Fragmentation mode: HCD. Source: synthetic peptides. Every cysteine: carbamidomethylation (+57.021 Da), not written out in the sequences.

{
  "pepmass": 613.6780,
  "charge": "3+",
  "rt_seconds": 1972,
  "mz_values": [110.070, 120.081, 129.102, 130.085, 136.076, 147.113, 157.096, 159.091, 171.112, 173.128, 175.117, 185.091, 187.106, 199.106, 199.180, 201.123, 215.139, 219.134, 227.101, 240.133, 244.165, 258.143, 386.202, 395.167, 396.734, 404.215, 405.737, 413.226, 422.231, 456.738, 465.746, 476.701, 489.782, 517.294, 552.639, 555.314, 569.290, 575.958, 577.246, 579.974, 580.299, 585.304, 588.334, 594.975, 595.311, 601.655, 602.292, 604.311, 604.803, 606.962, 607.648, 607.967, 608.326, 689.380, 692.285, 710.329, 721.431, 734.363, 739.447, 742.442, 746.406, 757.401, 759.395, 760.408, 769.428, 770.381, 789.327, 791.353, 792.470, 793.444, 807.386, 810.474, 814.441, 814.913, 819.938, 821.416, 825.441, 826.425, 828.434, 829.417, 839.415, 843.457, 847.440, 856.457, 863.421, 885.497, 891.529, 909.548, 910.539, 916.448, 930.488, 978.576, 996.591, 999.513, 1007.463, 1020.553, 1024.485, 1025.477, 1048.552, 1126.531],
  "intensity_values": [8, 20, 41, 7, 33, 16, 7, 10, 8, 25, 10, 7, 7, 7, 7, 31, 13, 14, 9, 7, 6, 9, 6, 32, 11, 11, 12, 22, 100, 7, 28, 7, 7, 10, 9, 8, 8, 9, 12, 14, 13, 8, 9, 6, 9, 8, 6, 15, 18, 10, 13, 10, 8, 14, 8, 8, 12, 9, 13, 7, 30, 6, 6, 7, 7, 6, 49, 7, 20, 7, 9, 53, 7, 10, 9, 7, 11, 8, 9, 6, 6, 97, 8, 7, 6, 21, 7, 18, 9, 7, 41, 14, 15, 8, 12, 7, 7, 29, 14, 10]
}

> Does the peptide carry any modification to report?
No modification to report.

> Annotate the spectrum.
147.113 -> y1+ | 404.215 -> y3+ | 517.294 -> y4+ | 588.334 -> y5+ | 689.380 -> y6+ | 746.406 -> y7+ | 843.457 -> y8+ | 422.231 -> y8++ | 930.488 -> y9+ | 465.746 -> y9++ | 739.447 -> b7+ | 810.474 -> b8+ | 405.737 -> b8++ | 909.548 -> b9+ | 996.591 -> b10+ | 129.102 -> y1-H2O+ | 130.085 -> y1-NH3+ | 258.143 -> y2-NH3+ | 386.202 -> y3-H2O+ | 825.441 -> y8-H2O+ | 826.425 -> y8-NH3+ | 413.226 -> y8-H2O++ | 456.738 -> y9-H2O++ | 721.431 -> b7-H2O+ | 792.470 -> b8-H2O+ | 793.444 -> b8-NH3+ | 396.734 -> b8-H2O++ | 891.529 -> b9-H2O+ | 978.576 -> b10-H2O+ | 489.782 -> b10-H2O++ | 215.139 -> a2+ | 157.096 -> int PS-CO | 171.112 -> int AV | 173.128 -> int SI-CO | 185.091 -> int PS | 187.106 -> int VS | 201.123 -> int SI | 555.314 -> int PSIAVS | 569.290 -> int PGTAIE

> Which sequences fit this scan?
ELAKPSIAVSPGTAIEQK
Probability correct: 99%

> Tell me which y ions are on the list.
y1, y3, y4, y5, y6, y7, y8 and y9.

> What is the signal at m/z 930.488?
m/z 930.488 is labelled y9+, which refers to the last 9 residues (SPGTAIEQK), charge 1+.

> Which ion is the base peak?
m/z 422.231 = y8++; the last 8 residues (PGTAIEQK), charge 2+.